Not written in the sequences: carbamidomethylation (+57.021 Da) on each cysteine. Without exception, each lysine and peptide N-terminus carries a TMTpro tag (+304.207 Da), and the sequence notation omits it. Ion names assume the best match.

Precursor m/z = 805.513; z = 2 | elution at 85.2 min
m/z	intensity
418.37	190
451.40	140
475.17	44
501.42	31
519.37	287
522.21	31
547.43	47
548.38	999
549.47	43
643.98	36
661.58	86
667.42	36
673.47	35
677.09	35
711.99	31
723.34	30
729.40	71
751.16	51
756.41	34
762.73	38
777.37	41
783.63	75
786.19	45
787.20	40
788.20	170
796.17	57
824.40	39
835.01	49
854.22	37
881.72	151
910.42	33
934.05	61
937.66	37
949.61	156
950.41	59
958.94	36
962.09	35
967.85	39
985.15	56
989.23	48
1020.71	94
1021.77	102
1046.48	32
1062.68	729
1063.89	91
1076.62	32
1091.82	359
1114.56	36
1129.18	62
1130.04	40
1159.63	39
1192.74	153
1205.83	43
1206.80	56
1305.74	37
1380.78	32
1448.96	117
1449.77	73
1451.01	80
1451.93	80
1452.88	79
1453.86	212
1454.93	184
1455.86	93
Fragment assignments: y_1 451.40 | y_2 548.38 | y_3 661.58 | y_5 881.72 | y_7 1091.82 | y_8 1192.74 | b_1 418.37 | b_2 519.37 | b_4 729.40 | b_6 949.61 | b_7 1062.68 | b_8 1159.63 | b_2-H2O 501.42 | y_2 isotope 549.47 | b_6 isotope 950.41
Proposed peptides:
  LTPIGYIPK (confidence 99%)
PTMs: only the fixed ones
Chemical formula: C65[13C]14H130N12[15N]4O18
Calculated monoisotopic mass: 1609.0100 Da
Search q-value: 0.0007
Protein match: Phosphoenolpyruvate carboxykinase, cytosolic [GTP] (Pck1, Q9Z2V4)
Protein's organism: Mus musculus
Order not fixed by the main ion series: P3-I4, G5-Y6

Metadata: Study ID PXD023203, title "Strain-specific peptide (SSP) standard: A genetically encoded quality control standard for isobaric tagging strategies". Material from Mus musculus was analysed. Experimental condition: material: liver; mixed channels: liver from 8 mouse strains (129S1/SvImJ, A/J, C57BL/6J, CAST/EiJ, NOD/ShiLtJ, NZO/HlLtJ, PWK/PhJ, WSB/EiJ). The digesting enzyme was trypsin. Which instrument and fragmentation? Orbitrap Eclipse and CID. MS2 resolution: low (0.5 m/z tolerance).